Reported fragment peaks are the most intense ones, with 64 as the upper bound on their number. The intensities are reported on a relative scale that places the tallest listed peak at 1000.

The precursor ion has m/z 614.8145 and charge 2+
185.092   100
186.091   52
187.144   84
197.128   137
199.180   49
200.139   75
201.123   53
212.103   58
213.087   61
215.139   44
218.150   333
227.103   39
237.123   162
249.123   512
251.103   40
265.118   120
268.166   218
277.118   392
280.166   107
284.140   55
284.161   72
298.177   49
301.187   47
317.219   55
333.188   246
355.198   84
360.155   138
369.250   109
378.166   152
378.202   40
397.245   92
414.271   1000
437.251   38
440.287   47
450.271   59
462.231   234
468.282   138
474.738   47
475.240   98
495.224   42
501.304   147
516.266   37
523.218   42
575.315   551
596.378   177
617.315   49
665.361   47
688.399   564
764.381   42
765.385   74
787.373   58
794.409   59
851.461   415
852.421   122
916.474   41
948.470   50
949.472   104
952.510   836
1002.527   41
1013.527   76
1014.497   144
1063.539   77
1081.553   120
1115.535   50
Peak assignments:
- 333.188: y3
- 462.231: y4
- 575.315: y5
- 688.399: y6
- 851.461: y7
- 952.510: y8
- 1081.553: y9
- 277.118: b2
- 378.166: b3
- 1063.539: y9-H2O
- 360.155: b3-H2O
- 523.218: b4-H2O
- 249.123: a2
- 237.123: internal TY-CO
- 265.118: internal TY
- 378.202: internal TYI
Proposed peptides:
- FETYIIEGTR [very high, 99%]
Chemical formula: C56H85N13O18
Precursor error: +0.7 ppm
Intensity explained: 49%
Backbone bonds with an ion: 7 of 9
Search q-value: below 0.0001
Species: Chlorobaculum tepidum
Order not shown by the fragments: G8-R10
Probably mixed in: LTGYEIDVYR/2 at m/z 614.81, with b2 215.139, y3 437.251, y5 665.361, y6 794.409, y9 1115.535

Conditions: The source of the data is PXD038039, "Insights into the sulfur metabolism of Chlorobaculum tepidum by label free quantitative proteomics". Organism: Chlorobaculum tepidum TLS. Sample details: material: whole cell lysate; time: 40 hours post incubation. Proteins were digested with trypsin. MS2 fragmentation method: HCD.